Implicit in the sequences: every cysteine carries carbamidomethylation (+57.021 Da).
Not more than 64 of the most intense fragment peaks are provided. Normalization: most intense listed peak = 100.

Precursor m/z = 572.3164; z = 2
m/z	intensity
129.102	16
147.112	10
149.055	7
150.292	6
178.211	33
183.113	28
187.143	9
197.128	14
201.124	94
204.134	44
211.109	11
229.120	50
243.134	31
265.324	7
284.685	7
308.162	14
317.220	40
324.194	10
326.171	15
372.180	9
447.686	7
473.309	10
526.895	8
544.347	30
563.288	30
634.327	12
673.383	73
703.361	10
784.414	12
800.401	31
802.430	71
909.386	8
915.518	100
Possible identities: {"EVLEEAGVIGK": "near certain, 99%"}
Chemical formula: C50H86N12O18
Share of listed intensity explained: 71%
Cleavages seen: 8 of 10
Organism: Spodoptera frugiperda
Precursor neutral mass: 1142.618 Da
Annotated peaks:
147.112,y1 +K
204.134,y2 +G
317.220,y3 +I
473.309,y5 +GV
544.347,y6 +A
673.383,y7 +E
802.430,y8 +E
915.518,y9 +L
229.120,b2 +EV
129.102,y1-18
784.414,y8-18
211.109,b2-18
324.194,b3-18
201.124,a2
243.134,int. LE
372.180,int. LEE

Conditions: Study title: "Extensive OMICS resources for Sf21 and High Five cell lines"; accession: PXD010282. Species in the dataset: Spodoptera frugiperda and Trichoplusia ni. Recorded for this sample: strain: High Five; material: cells; extract: tryptic peptides, high pH reversed-phase prefractionated; method: MaxQuant Andromeda peak list, HCD FTMS. Protein cleavage by trypsin. Where isotope peaks gave a fragment's charge, it was converted to its singly charged m/z.